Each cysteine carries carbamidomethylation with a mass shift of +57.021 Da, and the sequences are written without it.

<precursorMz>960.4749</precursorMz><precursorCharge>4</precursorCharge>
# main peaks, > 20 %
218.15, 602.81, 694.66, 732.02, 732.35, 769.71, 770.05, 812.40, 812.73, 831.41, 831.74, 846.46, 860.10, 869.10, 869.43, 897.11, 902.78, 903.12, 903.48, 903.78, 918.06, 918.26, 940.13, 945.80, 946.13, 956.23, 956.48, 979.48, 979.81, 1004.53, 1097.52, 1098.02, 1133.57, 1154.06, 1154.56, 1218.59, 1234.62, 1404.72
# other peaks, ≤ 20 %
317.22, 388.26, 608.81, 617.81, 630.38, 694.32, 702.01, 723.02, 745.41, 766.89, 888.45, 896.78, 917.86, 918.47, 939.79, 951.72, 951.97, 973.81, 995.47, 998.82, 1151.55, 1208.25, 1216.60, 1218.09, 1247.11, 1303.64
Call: KRDEKERFDPTQFQDCIIQGLTETGTDLEAVAK
Confidence: 0.99
Modifications: only the fixed ones | Mass error: -3.6 ppm | Share of listed intensity explained: 80% | Backbone bonds with an ion: 16 of 32 | Protein: eIF5-mimic protein 2 (BZW1, Q7L1Q6) | Location: 20-52 | Protein's organism: Homo sapiens | Precursor neutral mass: 3837.870 Da
Explained peaks:
218.15: y(2)
317.22: y(3)
388.26: y(4)
602.81: b(9) 2+
608.81: y(12)-H2O 2+
617.81: y(12) 2+
630.38: y(6)
694.32: b(16) 3+
694.66: b(16) 3+ isotope
732.02: b(17) 3+
732.35: b(17) 3+ isotope
745.41: y(7)
766.89: y(15) 2+
769.71: b(18) 3+
770.05: b(18) 3+ isotope
812.40: b(19) 3+
812.73: b(19) 3+ isotope
831.41: b(20) 3+
831.74: b(20) 3+ isotope
846.46: y(8)
869.10: b(21) 3+
869.43: b(21) 3+ isotope
902.78: b(22) 3+
903.12: b(22) 3+ isotope
903.48: y(9)
945.80: b(23) 3+
946.13: b(23) 3+ isotope
956.23: p-NH3 4+
956.48: p-NH3 4+ isotope
979.48: b(24) 3+
979.81: b(24) 3+ isotope
1004.53: y(10)
1097.52: b(17) 2+
1098.02: b(17) 2+ isotope
1133.57: y(11)
1154.06: b(18) 2+
1154.56: b(18) 2+ isotope
1216.60: y(12)-H2O
1218.09: b(19) 2+
1218.59: b(19) 2+ isotope
1234.62: y(12)
1404.72: y(14)

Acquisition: The sample under study is from Homo sapiens. Experimental condition: clinical group: histologically normal; time: fetal; material: ovary; extract: basic reversed-phase peptide fractionation; method: basic reversed-phase fractionation, LTQ Orbitrap Velos; fraction: 21. The proteins had been digested by trypsin. Dissociation method: HCD.